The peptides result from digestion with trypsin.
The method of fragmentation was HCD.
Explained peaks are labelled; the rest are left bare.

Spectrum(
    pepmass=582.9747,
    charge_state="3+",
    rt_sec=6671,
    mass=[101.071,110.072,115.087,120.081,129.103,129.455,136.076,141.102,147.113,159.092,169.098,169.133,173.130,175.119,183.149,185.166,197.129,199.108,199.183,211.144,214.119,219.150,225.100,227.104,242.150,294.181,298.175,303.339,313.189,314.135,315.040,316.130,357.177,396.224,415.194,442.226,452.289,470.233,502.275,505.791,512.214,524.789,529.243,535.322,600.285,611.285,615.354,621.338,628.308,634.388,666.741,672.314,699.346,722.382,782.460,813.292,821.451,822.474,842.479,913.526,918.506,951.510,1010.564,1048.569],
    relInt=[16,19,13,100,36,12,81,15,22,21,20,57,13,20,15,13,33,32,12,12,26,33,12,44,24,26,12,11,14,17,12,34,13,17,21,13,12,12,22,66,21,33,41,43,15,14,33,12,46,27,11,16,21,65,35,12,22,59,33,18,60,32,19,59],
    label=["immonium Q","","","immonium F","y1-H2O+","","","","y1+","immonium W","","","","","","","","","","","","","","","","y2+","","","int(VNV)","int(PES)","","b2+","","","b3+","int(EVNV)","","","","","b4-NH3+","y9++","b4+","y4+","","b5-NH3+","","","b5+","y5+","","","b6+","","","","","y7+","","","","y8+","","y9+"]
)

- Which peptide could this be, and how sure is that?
  WEVNVAPESTVLQFK
P(correct): 99%